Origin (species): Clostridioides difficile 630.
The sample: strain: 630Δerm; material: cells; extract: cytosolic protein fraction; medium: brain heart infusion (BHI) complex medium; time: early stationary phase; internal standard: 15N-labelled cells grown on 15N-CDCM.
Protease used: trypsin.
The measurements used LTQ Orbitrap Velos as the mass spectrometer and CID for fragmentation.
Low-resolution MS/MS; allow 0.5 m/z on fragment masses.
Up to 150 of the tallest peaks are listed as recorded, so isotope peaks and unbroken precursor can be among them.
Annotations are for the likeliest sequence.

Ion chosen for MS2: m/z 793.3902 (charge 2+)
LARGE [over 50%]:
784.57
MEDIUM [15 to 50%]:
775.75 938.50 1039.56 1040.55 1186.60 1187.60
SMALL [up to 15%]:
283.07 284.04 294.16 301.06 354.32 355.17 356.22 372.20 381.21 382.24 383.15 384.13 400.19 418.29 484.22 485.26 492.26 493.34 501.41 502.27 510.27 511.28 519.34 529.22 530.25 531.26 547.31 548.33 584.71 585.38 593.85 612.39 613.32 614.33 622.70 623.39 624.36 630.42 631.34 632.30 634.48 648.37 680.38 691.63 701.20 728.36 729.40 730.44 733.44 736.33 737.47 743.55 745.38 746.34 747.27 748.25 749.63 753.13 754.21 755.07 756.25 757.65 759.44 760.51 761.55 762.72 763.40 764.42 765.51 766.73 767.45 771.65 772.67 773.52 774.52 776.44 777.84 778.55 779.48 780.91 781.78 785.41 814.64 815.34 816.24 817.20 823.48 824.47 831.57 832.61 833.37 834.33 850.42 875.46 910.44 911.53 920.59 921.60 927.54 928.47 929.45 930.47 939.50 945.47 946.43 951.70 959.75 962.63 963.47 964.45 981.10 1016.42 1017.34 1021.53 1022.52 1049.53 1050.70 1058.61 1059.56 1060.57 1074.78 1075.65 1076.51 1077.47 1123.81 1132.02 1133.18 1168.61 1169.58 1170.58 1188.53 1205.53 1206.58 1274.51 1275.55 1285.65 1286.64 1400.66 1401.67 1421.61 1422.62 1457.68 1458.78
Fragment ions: 283.07 is b3-H2O | 301.06 is b3 | 381.21 is y3 | 383.15 is b4-NH3 | 384.13 is b4-NH3 iso1 | 400.19 is b4 | 492.26 is y4-H2O | 493.34 is y4-H2O iso1 | 510.27 is y4 | 511.28 is y4 iso1 | 530.25 is b5-NH3 | 531.26 is b5-NH3 iso1 | 547.31 is b5 | 548.33 is b5 iso1 | 593.85 is y10^2 | 623.39 is y5 | 624.36 is y5 iso1 | 631.34 is b6-NH3 | 632.30 is b6-NH3 iso1 | 736.33 is y6 | 737.47 is y6 iso1 | 745.38 is b7-H2O | 763.40 is b7 | 764.42 is b7 iso1 | 784.57 is precursor-H2O^2 | 823.48 is y7 | 824.47 is y7 iso1 | 833.37 is b8-NH3 | 834.33 is b8-NH3 iso1 | 938.50 is y8 | 939.50 is y8 iso1 | 946.43 is b9-NH3 | 1021.53 is y9-H2O | 1039.56 is y9 | 1040.55 is y9 iso1 | 1058.61 is b10-H2O | 1059.56 is b10-NH3 | 1060.57 is b10-NH3 iso1 | 1076.51 is b10 | 1077.47 is b10 iso1 | 1168.61 is y10-H2O | 1186.60 is y10 | 1285.65 is y11 | 1286.64 is y11 iso1 | 1400.66 is y12 | 1401.67 is y12 iso1
Interpretation: QGDVFTDSIIESFK (99%)
Monoisotopic mass: 1584.7672 Da; Intensity explained: 67%; Protein: glutamine synthetase (glnA, Q18BL0); Position in protein: 514-527; Observed mass: 1584.766 Da